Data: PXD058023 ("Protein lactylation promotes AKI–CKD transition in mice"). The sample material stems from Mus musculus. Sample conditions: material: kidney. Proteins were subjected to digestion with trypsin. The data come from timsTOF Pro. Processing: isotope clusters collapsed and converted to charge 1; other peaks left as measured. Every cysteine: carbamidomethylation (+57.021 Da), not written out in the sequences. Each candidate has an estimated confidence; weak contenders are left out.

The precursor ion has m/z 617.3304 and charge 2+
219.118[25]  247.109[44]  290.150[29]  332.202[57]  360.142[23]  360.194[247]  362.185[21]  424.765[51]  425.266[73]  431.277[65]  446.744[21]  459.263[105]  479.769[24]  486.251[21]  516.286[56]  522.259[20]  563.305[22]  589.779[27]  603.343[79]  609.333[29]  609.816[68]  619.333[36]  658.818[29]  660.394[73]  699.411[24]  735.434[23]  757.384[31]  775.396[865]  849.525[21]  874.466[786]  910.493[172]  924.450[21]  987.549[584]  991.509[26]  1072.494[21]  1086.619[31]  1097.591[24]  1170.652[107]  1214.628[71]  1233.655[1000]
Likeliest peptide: M[Oxidation]VLVGDVK[hydroxyisobutyryl]DR
Probability: 90%
Next best: none close
PTMs: oxidation on M1 and hydroxyisobutyrylation on K8 | Calculated mass: 1232.6435 Da | Mass error: +2.2 ppm | Share of listed intensity explained: 78% | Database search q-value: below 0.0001 | Measured neutral mass: 1232.646 Da | Stretches of unproven order: V7-K8, D9-R10
Labelled peaks: 219.118 is a2, 247.109 is b2, 290.150 is y2, 332.202 is a3, 360.194 is b3, 459.263 is b4, 516.286 is b5, 603.343 is y4, 757.384 is y6-H2O, 775.396 is y6, 874.466 is y7, 987.549 is y8, 1086.619 is y9, 1233.655 is p